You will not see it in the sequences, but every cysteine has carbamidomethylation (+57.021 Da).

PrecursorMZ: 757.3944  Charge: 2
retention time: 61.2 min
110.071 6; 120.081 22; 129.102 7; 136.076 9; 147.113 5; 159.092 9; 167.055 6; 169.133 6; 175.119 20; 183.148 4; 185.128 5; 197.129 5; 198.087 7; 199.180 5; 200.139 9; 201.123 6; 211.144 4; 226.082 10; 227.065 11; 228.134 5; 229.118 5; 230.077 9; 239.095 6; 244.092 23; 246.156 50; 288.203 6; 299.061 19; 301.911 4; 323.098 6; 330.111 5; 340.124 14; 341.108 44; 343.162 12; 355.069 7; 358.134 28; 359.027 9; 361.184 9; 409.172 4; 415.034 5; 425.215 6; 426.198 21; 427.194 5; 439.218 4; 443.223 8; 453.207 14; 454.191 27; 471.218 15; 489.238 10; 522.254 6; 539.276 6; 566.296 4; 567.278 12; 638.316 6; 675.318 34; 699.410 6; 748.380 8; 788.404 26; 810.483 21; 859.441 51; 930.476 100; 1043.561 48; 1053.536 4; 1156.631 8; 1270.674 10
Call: QDNLLAAIWQDAR (near certain, 99%)
PTMs: none
Chemical formula: C66H104N20O21
Theoretical neutral mass: 1512.7685 Da
Error: +3.8 ppm
Bond coverage: 11 of 12
Neutral mass: 1512.774 Da
Order not fixed by the main ion series: Q1-D2
Labelled peaks: W immonium at 159.092 | y1 at 175.119 | int. LA at 185.128 | int. NL-CO at 200.139 | b2-H2O at 226.082 | b2-NH3 at 227.065 | int. NL at 228.134 | int. DN at 230.077 | b2 at 244.092 | y2 at 246.156 | b3-H2O at 340.124 | b3-NH3 at 341.108 | int. DNL at 343.162 | b3 at 358.134 | y3 at 361.184 | a4 at 443.223 | b4-H2O at 453.207 | b4-NH3 at 454.191 | b4 at 471.218 | y4 at 489.238 | b5-H2O at 566.296 | b5-NH3 at 567.278 | b6-NH3 at 638.316 | y5 at 675.318 | precursor-H2O++ at 748.380 | y6 at 788.404 | y7 at 859.441 | y8 at 930.476 | y9 at 1043.561

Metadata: Enzymatic digestion was performed using trypsin. Which instrument and fragmentation? Q Exactive and HCD.